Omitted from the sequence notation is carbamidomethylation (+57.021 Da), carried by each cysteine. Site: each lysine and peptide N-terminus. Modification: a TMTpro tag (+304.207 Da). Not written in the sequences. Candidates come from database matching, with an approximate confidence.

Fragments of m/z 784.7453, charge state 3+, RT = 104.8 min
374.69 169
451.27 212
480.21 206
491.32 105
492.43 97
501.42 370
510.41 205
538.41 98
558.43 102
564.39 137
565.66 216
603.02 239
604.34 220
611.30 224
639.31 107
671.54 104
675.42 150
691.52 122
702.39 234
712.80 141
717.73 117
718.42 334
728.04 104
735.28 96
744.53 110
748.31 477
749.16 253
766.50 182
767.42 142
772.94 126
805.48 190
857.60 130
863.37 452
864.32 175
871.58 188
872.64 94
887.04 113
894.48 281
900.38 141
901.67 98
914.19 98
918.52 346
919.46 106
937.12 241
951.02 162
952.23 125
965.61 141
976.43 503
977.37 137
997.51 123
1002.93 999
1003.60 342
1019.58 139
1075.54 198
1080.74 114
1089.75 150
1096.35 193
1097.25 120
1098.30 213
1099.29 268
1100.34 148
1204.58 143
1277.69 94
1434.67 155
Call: SVLNSITEEVLDHMGTFR - almost certain
PTMs: only the fixed ones
Explained intensity: 48%
Precursor neutral mass: 2351.214 Da
Order not shown by the fragments: S1-V2, T16-F17
Peak annotations: 480.21 [y4] | 611.30 [y5] | 748.31 [y6] | 374.69 [y6 2+] | 863.37 [y7] | 976.43 [y8] | 1075.54 [y9] | 538.41 [y9 2+] | 1204.58 [y10] | 603.02 [y10 2+] | 1434.67 [y12] | 717.73 [y12 2+] | 491.32 [b2] | 604.34 [b3] | 718.42 [b4] | 805.48 [b5] | 918.52 [b6] | 1019.58 [b7] | 1277.69 [b9] | 639.31 [b9 2+] | 871.58 [b13 2+] | 937.12 [b14 2+] | 965.61 [b15 2+] | 1089.75 [b17 2+] | 1080.74 [b17-H2O 2+] | 749.16 [y6 isotope] | 864.32 [y7 isotope] | 919.46 [b6 isotope] | 977.37 [y8 isotope]

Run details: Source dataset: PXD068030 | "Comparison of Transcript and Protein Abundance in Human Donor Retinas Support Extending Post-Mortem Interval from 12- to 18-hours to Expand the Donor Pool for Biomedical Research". Biological source: Homo sapiens. Experimental condition: material: retina (macular punch inferior to fovea); mixed in multiplex: post-mortem interval 12 h and 18 h, 7 donors; fraction: high pH fraction 31% acetonitrile. The protein sample was treated with trypsin for digestion. Instrument used: Orbitrap Eclipse. Fragmentation used: CID. Fragment masses are of low resolution, good to about 0.5 m/z.